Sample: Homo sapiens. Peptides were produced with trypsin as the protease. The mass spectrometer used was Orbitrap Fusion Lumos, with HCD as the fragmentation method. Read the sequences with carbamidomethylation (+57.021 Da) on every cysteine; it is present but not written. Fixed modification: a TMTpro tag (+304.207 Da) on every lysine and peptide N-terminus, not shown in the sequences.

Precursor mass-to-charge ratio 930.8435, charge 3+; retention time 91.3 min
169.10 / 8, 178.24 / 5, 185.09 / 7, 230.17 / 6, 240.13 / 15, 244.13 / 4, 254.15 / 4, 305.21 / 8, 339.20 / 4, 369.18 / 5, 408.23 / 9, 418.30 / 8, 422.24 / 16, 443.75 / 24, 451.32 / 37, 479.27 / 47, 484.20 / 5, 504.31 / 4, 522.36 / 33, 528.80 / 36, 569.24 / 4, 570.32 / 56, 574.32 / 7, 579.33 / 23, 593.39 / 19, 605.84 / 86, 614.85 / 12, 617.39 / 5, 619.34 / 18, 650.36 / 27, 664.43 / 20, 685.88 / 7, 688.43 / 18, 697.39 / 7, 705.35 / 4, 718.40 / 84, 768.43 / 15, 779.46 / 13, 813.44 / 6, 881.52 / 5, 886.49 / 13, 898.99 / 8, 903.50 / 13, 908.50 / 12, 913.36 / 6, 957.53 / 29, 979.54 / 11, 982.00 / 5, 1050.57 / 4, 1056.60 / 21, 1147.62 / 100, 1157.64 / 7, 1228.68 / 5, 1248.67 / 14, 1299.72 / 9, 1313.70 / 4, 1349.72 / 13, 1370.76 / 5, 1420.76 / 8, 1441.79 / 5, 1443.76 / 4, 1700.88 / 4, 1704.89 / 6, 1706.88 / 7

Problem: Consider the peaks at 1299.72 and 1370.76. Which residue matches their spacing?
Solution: Gap 71.04: alanine (A), residue mass 71.04.

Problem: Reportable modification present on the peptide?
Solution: No.

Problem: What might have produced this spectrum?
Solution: QADVPAAVTAAAATTPAAEDAAAK
Match confidence: 0.99

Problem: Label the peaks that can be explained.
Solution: y9 1147.62, b4 718.40, y1 451.32, y2 522.36, b7 957.53, b8 1056.60, y4 664.43, y3 593.39, b3 619.34, internal PAA 240.13, y10 1248.67, y5 779.46, b6 886.49, y11 1349.72, y6 908.50, y7 979.54, b11 1299.72, y12 1420.76, intact tag 305.21, internal PA 169.10, y9^2 574.32, b9 1157.64, b13 1441.79, internal PAAE 369.18, b12 1370.76, b10 1228.68, internal PAAED 484.20, b2 504.31, y8 1050.57, internal TAA 244.13, internal VPAA 339.20

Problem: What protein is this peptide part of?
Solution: Neuromodulin (GAP43, P17677), residues 167 to 190.

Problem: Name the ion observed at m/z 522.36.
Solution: Peak at m/z 522.36, assigned y2: the last 2 residues (AK), charge 1+.

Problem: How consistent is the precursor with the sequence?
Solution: Referenced to the computed m/z of 930.8425, the error is +1.1 ppm.